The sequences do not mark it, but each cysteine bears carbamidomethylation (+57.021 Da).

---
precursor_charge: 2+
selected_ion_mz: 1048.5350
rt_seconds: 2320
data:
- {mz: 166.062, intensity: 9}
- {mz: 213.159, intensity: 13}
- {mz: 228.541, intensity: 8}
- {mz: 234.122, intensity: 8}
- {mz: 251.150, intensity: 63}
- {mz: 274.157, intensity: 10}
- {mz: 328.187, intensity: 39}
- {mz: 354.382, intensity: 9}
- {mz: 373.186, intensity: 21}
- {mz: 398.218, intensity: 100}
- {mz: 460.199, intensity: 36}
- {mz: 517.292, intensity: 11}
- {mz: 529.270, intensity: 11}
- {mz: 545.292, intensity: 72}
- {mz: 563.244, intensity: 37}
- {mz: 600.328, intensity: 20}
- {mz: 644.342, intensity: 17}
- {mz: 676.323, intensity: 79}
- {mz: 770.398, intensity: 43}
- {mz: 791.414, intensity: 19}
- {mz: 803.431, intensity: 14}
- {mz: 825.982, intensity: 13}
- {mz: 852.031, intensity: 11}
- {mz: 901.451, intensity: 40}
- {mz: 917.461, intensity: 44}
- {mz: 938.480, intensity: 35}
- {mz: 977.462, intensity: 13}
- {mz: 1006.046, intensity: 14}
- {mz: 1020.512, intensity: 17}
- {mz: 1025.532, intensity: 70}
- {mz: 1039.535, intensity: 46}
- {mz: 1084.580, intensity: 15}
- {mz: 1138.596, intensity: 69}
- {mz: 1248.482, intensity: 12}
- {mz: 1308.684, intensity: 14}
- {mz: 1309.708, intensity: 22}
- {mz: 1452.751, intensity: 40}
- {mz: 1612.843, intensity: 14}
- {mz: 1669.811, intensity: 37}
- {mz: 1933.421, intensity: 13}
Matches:
  VLDVGCGSGILSFFAAQAGAR | 0.99
Modified residues: only the fixed ones
Formula: C92H146N26O28S
Explained intensity: 28%
Bonds covered: 9 of 20
Protein: Histone-arginine methyltransferase CARM1 (CARM1, Q86X55)
Residues: 188-208
Species: Homo sapiens
Measured neutral mass: 2095.055 Da
Residues whose order the peaks leave open: V1-L2, G5-C6, G7-S8, G9-I10, L11-S12, A15-R21
Peak assignments:
b2 213.159
b3 328.187
y7 644.342
y8 791.414
y9 938.480
precursor-H2O²⁺ 1039.535
y11 1138.596
y13 1308.684
y15 1452.751
y17 1669.811

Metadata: organism=Homo sapiens. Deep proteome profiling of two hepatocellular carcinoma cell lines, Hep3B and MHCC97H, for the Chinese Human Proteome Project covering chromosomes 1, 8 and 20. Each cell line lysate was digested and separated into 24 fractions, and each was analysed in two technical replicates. Sample conditions: run type: fraction series; strain: MHCC97H; material: cells; health: hepatocellular carcinoma; method: Q Exactive, data-dependent LC-MS/MS; fraction: fraction 21. How were the ions fragmented? By HCD.